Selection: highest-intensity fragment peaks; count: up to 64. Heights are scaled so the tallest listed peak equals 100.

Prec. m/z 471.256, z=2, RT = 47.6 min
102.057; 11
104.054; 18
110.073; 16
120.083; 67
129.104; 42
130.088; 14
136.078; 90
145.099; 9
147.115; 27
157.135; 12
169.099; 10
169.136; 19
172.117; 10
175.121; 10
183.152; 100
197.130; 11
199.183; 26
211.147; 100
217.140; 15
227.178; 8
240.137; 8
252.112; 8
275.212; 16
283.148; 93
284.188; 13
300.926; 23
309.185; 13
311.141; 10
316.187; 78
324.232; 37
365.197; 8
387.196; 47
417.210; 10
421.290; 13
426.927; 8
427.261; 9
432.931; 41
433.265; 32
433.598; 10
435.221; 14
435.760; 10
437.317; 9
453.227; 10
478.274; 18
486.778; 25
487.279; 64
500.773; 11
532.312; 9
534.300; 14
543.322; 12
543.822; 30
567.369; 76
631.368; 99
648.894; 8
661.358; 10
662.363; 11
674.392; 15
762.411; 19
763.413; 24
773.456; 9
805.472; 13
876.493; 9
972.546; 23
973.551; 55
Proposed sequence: YFPVM(+15.99)LR
Conf.: likely
Peak assignments: imm. M 104.054; imm. F 120.083; imm. Y 136.078; y1 175.121; a2 283.148; y5-CH4SO++ 284.188; b2 311.141; y5++ 316.187; y5-CH4SO 567.369; y5 631.368
Probable second peptide in the scan: LPILPLTEQEKK, 3+, precursor 470.29. Ions: y1 147.115; b2 211.147; y2 275.212; b3 324.232; b4 437.317; y4 532.312; y5 661.358; y6 762.411; y8 972.546

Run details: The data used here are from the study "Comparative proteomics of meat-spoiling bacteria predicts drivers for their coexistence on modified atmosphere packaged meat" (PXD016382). Recorded for this sample: material: bacterial cells; medium: meat simulation medium; time: exponential growth phase. Enzymatic digestion was performed using trypsin. Acquired on Q Exactive HF-X with HCD.